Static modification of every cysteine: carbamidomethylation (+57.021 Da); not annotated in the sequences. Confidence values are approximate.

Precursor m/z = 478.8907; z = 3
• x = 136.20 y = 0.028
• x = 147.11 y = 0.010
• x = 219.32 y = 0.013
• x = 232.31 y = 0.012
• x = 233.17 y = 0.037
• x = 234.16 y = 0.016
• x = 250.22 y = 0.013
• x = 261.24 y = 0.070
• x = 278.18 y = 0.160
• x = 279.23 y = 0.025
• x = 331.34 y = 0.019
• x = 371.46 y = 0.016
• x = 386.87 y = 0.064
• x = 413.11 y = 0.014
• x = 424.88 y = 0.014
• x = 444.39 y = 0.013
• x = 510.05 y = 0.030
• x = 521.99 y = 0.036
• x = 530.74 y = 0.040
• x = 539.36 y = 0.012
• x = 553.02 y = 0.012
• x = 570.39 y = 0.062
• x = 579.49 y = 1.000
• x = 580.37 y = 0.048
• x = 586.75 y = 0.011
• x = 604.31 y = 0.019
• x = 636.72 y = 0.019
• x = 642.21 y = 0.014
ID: YNPTW(diox)HCIVGR
Confidence: 0.85
Theoretical neutral mass: 1433.6510 Da | Cleavages seen: 2 of 10 | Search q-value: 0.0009 | Precursor neutral mass: 1433.650 Da | Residues the ladder does not order: Y1-N2, T4-R11
Peak assignments:
* 261.24 = b2-NH3
* 278.18 = b2
* 386.87 = y9+++
* 521.99 = y8-H2O++
* 530.74 = y8++
* 570.39 = y9-H2O++
* 579.49 = y9++

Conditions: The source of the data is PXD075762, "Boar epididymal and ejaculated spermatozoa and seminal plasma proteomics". Species: Sus scrofa domesticus. Proteins were subjected to digestion with trypsin. Instrument: LTQ Orbitrap Velos, CID. Expect fragment mass errors of up to 0.5 m/z.